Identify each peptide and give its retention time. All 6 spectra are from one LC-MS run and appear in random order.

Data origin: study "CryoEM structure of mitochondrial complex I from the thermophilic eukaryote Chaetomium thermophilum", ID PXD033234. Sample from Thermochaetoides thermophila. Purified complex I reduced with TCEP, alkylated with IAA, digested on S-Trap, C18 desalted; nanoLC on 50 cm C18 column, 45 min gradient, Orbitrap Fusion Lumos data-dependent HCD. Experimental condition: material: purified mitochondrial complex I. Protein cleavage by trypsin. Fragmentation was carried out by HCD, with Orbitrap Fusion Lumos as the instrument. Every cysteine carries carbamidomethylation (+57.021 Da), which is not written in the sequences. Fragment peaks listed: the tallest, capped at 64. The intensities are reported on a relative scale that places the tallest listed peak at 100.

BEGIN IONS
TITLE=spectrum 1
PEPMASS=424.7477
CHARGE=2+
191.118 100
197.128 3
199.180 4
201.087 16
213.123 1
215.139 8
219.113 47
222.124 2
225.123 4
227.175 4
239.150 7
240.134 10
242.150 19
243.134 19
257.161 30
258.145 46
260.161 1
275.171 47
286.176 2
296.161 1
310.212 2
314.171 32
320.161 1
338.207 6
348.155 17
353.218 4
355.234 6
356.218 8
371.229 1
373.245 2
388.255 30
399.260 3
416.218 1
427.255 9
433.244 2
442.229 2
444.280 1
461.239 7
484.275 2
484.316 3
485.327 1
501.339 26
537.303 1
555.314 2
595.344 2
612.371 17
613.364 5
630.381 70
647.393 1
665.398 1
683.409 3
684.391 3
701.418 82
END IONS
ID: FAELIQK (prob. 99%)
Matched peaks:
m/z 191.12: a(2)
m/z 199.18: internal-LI-CO
m/z 201.09: internal-AE
m/z 215.14: internal-EL-CO
m/z 219.11: b(2)
m/z 225.12: internal-EL-H2O
m/z 227.18: internal-LI
m/z 242.15: internal-IQ
m/z 243.13: internal-EL
m/z 257.16: y(2)-H2O
m/z 258.15: y(2)-NH3
m/z 275.17: y(2)
m/z 296.16: internal-AEL-H2O
m/z 314.17: internal-AEL
m/z 320.16: a(3)
m/z 338.21: internal-ELI-H2O
m/z 348.16: b(3)
m/z 355.23: internal-LIQ
m/z 356.22: internal-ELI
m/z 371.23: y(3)-NH3
m/z 388.26: y(3)
m/z 427.26: internal-AELI
m/z 433.24: a(4)
m/z 461.24: b(4)
m/z 484.28: internal-ELIQ
m/z 484.32: y(4)-NH3
m/z 501.34: y(4)
m/z 612.37: y(5)-H2O
m/z 630.38: y(5)
m/z 683.41: y(6)-H2O
m/z 684.39: y(6)-NH3
m/z 701.42: y(6)
tR = 31.8 min

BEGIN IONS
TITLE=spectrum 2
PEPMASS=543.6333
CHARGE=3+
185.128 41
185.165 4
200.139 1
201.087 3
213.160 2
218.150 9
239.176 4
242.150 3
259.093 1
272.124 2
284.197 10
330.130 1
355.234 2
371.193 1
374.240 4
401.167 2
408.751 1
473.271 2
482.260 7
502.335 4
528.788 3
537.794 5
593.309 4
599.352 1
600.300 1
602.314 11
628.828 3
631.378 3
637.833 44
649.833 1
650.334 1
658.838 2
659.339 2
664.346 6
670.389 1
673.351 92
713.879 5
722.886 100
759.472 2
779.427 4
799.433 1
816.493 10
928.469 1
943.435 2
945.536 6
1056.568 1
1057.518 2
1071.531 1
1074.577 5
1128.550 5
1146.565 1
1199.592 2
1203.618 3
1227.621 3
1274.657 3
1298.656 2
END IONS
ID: ALVAAEEEGKEKGVAK (prob. 99%)
Matched peaks:
m/z 185.13: b(2)
m/z 185.17: internal-LV-CO
m/z 200.14: y(2)-H2O
m/z 201.09: internal-AE
m/z 213.16: internal-LV
m/z 218.15: y(2)
m/z 242.15: internal-VAA
m/z 259.09: internal-EE
m/z 272.12: internal-AAE
m/z 284.20: b(3)
m/z 330.13: internal-AEE
m/z 355.23: b(4)
m/z 371.19: internal-VAAE
m/z 374.24: y(4)
m/z 401.17: internal-AAEE
m/z 408.75: y(8)++
m/z 473.27: y(9)++
m/z 482.26: y(14)+++
m/z 502.34: y(5)
m/z 528.79: y(10)-H2O++
m/z 537.79: y(10)++
m/z 593.31: y(11)-H2O++
m/z 602.31: y(11)++
m/z 628.83: y(12)-H2O++
m/z 631.38: y(6)
m/z 637.83: y(12)++
m/z 664.35: y(13)-H2O++
m/z 673.35: y(13)++
m/z 713.88: y(14)-H2O++
m/z 722.89: y(14)++
m/z 759.47: y(7)
m/z 779.43: y(15)++
m/z 816.49: y(8)
m/z 945.54: y(9)
m/z 1056.57: y(10)-H2O
m/z 1074.58: y(10)
m/z 1203.62: y(11)
m/z 1274.66: y(12)
tR = 23.2 min

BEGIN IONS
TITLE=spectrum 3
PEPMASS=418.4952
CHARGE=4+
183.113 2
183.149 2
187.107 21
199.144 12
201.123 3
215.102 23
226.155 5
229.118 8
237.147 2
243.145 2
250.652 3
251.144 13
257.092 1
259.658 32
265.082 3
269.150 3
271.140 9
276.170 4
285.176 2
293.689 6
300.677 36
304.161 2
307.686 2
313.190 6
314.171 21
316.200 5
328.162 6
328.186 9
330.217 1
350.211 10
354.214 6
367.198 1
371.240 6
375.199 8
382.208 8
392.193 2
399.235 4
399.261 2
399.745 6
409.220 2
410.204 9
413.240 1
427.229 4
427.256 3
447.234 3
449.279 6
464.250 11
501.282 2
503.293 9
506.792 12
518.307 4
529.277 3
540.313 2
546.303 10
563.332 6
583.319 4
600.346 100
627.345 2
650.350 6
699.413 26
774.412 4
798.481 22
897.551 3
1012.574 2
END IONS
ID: FKNGVLDVVVPKAER (prob. 99%)
Matched peaks:
m/z 187.11: internal-DV-CO
m/z 199.14: internal-VV
m/z 201.12: internal-LD-CO
m/z 215.10: internal-DV
m/z 226.16: internal-PK
m/z 229.12: internal-LD
m/z 243.15: y(4)-H2O++
m/z 271.14: internal-NGV
m/z 276.17: b(2)
m/z 300.68: y(5)++
m/z 304.16: y(2)
m/z 314.17: internal-DVV
m/z 328.19: internal-VLD
m/z 350.21: y(6)++
m/z 375.20: y(3)
m/z 399.24: internal-KNGV
m/z 399.75: y(7)++
m/z 413.24: internal-DVVV
m/z 427.26: internal-VLDV
m/z 447.23: b(4)
m/z 449.28: y(8)++
m/z 503.29: y(4)
m/z 506.79: y(9)++
m/z 518.31: a(5)
m/z 529.28: b(5)-NH3
m/z 546.30: b(5)
m/z 563.33: y(10)++
m/z 583.32: y(5)-NH3
m/z 600.35: y(5)
m/z 699.41: y(6)
m/z 774.41: b(7)
m/z 798.48: y(7)
m/z 897.55: y(8)
m/z 1012.57: y(9)
tR = 34.7 min

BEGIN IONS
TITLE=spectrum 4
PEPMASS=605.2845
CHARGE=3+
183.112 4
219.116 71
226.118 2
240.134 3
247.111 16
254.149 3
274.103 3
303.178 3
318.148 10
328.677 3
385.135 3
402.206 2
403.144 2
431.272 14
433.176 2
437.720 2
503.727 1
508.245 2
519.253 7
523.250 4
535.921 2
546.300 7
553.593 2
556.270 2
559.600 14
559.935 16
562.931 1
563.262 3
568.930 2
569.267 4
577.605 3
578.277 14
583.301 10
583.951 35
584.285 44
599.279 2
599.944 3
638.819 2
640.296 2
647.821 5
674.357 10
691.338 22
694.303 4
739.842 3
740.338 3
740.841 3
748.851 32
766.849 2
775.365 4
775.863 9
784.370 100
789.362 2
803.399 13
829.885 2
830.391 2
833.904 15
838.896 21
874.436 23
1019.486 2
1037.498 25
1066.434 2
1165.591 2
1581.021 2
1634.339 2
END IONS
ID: M(ox)VADSEKYAEQDKQR (prob. 99%)
Matched peaks:
m/z 183.11: b(2)-CH4SO
m/z 219.12: a(2)
m/z 247.11: b(2)
m/z 254.15: b(3)-CH4SO
m/z 274.10: internal-ADS
m/z 303.18: y(2)
m/z 318.15: b(3)
m/z 328.68: y(5)-H2O++
m/z 402.21: y(6)++
m/z 403.14: internal-ADSE
m/z 431.27: y(3)
m/z 433.18: b(4)
m/z 437.72: y(7)++
m/z 519.25: y(8)++
m/z 523.25: y(13)+++
m/z 546.30: y(4)
m/z 556.27: y(14)+++
m/z 583.30: y(9)++
m/z 583.95: precursor-CH4SO+++
m/z 584.29: precursor-CH4SO+++ 13C
m/z 599.28: precursor-H2O+++
m/z 638.82: y(10)-H2O++
m/z 647.82: y(10)++
m/z 674.36: y(5)
m/z 691.34: y(11)++
m/z 739.84: y(12)-H2O++
m/z 740.34: y(12)-NH3++
m/z 740.84: y(12)-NH3++ 13C
m/z 748.85: y(12)++
m/z 775.37: y(13)-H2O++
m/z 775.86: y(13)-NH3++
m/z 784.37: y(13)++
m/z 803.40: y(6)
m/z 833.90: y(14)++
m/z 874.44: y(7)
m/z 1019.49: y(8)-H2O
m/z 1037.50: y(8)
m/z 1165.59: y(9)
tR = 20.9 min

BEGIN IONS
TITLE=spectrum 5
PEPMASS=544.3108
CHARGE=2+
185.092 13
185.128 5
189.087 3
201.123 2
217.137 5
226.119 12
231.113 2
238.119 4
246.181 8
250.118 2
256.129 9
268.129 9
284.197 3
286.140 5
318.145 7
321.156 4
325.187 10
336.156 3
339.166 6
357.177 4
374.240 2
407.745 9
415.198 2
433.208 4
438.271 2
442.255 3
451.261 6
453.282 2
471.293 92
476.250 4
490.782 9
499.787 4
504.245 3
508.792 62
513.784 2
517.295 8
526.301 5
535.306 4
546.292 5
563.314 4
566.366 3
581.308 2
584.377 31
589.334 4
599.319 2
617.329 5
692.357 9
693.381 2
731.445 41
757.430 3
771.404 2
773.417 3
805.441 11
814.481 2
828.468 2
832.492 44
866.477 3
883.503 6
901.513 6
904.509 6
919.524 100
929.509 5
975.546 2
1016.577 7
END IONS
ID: APSTFLPQVK (prob. 99%)
Matched peaks:
m/z 185.09: internal-PS
m/z 189.09: internal-ST
m/z 226.12: internal-PQ
m/z 238.12: b(3)-H2O
m/z 246.18: y(2)
m/z 256.13: b(3)
m/z 268.13: internal-PST-H2O
m/z 286.14: internal-PST
m/z 318.15: internal-STF-H2O
m/z 325.19: internal-PQV
m/z 336.16: internal-STF
m/z 339.17: b(4)-H2O
m/z 357.18: b(4)
m/z 374.24: y(3)
m/z 407.75: y(7)-H2O++
m/z 433.21: internal-PSTF
m/z 438.27: internal-LPQV
m/z 451.26: y(8)-H2O++
m/z 453.28: y(4)-H2O
m/z 471.29: y(4)
m/z 476.25: a(5)
m/z 499.79: y(9)-H2O++
m/z 504.25: b(5)
m/z 508.79: y(9)++
m/z 535.31: precursor-H2O++
m/z 546.29: internal-PSTFL
m/z 584.38: y(5)
m/z 589.33: a(6)
m/z 599.32: b(6)-H2O
m/z 617.33: b(6)
m/z 731.45: y(6)
m/z 814.48: y(7)-H2O
m/z 832.49: y(7)
m/z 901.51: y(8)-H2O
m/z 919.52: y(8)
m/z 1016.58: y(9)
tR = 36.6 min

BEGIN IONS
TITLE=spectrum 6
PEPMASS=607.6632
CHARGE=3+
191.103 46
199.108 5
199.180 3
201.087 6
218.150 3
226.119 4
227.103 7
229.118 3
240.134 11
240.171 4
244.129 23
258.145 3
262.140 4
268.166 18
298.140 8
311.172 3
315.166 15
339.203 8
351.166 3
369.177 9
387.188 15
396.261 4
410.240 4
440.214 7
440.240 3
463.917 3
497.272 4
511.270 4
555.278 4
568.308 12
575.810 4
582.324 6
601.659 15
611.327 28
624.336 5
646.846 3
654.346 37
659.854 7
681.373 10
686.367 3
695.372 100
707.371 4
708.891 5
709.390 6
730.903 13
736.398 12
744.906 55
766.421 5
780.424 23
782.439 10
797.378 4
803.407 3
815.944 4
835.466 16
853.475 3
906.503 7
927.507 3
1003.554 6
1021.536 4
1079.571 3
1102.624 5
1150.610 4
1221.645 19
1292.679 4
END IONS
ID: KEEPAVKPEAAAPAVAATA (prob. 99%)
Matched peaks:
m/z 191.10: y(2)
m/z 199.11: internal-EP-CO
m/z 201.09: internal-EA
m/z 227.10: internal-EP
m/z 240.13: b(2)-H2O
m/z 244.13: y(3)-H2O
m/z 258.15: b(2)
m/z 262.14: y(3)
m/z 268.17: internal-PAV
m/z 298.14: internal-EPA
m/z 311.17: internal-AAAP
m/z 315.17: y(4)-H2O
m/z 339.20: internal-APAV
m/z 369.18: b(3)-H2O
m/z 387.19: b(3)
m/z 396.26: internal-PAVK
m/z 410.24: internal-PAVAA
m/z 440.21: internal-PEAAA
m/z 555.28: b(5)
m/z 575.81: b(11)++
m/z 582.32: y(7)-H2O
m/z 601.66: precursor-H2O+++
m/z 611.33: b(12)++
m/z 654.35: b(6)
m/z 659.85: b(13)++
m/z 686.37: b(14)-H2O++
m/z 695.37: b(14)++
m/z 708.89: y(16)-H2O++
m/z 709.39: y(16)-NH3++
m/z 736.40: b(15)-NH3++
m/z 744.91: b(15)++
m/z 780.42: b(16)++
m/z 782.44: b(7)
m/z 815.94: b(17)++
m/z 1021.54: y(12)-H2O
m/z 1079.57: b(10)
m/z 1150.61: b(11)
m/z 1221.65: b(12)
tR = 29.2 min